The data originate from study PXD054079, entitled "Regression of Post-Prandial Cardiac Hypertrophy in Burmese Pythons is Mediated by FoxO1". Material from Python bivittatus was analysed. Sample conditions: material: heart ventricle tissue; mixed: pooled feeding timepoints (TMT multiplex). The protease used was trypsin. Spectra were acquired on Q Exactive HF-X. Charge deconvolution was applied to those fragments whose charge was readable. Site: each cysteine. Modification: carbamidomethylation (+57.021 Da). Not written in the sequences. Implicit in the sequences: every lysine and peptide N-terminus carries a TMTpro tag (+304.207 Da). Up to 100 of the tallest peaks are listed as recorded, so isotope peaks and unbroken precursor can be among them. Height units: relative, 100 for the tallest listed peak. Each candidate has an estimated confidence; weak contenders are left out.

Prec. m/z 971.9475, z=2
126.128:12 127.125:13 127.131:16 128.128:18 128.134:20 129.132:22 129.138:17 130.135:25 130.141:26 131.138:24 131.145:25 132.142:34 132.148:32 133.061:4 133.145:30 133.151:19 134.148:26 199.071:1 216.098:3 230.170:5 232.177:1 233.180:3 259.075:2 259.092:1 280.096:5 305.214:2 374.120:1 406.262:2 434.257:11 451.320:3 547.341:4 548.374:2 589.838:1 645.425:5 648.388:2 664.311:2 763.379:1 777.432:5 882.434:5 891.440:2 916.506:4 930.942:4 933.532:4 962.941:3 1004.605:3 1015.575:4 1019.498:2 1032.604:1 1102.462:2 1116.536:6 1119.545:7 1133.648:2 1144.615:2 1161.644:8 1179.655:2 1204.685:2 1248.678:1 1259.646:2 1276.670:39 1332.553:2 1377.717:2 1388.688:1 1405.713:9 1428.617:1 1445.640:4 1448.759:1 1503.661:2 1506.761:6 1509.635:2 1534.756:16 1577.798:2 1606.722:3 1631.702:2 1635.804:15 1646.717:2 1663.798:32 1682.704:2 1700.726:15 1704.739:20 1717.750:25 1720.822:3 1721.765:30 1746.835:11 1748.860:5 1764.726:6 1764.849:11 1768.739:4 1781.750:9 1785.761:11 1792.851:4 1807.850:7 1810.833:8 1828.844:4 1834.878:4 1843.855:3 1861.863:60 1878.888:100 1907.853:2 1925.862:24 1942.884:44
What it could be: {"ELTERVEDEEEM[+15.9949]N": 0.99}
Theoretical neutral mass: 1941.8798 Da; Bond coverage: 12 of 12; Taxon: Python bivittatus; Cleavage: one end was not made by the enzyme; Order taken from the database: none
Interpreted peaks:
* 126.128 = tag reporter
* 127.125 = tag reporter
* 127.131 = tag reporter
* 128.128 = tag reporter
* 128.134 = tag reporter
* 129.132 = tag reporter
* 129.138 = tag reporter
* 130.135 = tag reporter
* 130.141 = tag reporter
* 131.138 = tag reporter
* 131.145 = tag reporter
* 132.142 = tag reporter
* 132.148 = tag reporter
* 133.145 = tag reporter
* 133.151 = tag reporter
* 134.148 = tag reporter
* 216.098 = y2-CH4SO
* 280.096 = y2
* 305.214 = whole tag
* 374.120 = internal EDE
* 406.262 = a1
* 434.257 = b1
* 547.341 = b2
* 648.388 = b3
* 777.432 = b4
* 916.506 = b5-NH3
* 933.532 = b5
* 962.941 = p-H2O^2
* 1004.605 = a6
* 1015.575 = b6-NH3
* 1032.604 = b6
* 1102.462 = y9-CH4SO
* 1133.648 = a7
* 1144.615 = b7-NH3
* 1161.644 = b7
* 1248.678 = a8
* 1259.646 = b8-NH3
* 1276.670 = b8
* 1332.553 = y11-CH4SO
* 1377.717 = a9
* 1388.688 = b9-NH3
* 1405.713 = b9
* 1445.640 = y12-CH4SO
* 1506.761 = a10
* 1509.635 = y12
* 1534.756 = b10
* 1635.804 = a11
* 1663.798 = b11
* 1746.835 = b12-CH4SO
* 1810.833 = b12
* 1942.884 = p